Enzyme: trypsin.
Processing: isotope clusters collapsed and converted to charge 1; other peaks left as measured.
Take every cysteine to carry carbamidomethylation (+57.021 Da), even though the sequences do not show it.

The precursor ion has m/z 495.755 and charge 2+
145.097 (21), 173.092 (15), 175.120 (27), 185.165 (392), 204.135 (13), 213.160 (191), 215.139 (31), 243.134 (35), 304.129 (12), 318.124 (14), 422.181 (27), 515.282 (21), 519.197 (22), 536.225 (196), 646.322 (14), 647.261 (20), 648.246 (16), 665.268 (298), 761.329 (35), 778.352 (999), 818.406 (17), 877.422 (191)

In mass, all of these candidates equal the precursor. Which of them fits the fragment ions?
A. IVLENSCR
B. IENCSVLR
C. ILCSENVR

Option A, IVLENSCR. Matched b and y ions per candidate: 7 for A, 3 for B and 2 for C.

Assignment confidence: 99%
Annotated peaks:
175.120: y1+
185.165: a2+
213.160: b2+
215.139: internal-LE-CO
243.134: internal-LE
318.124: y2-NH3+
422.181: y3+
519.197: y4-NH3+
536.225: y4+
647.261: y5-H2O+
648.246: y5-NH3+
665.268: y5+
761.329: y6-NH3+
778.352: y6+
877.422: y7+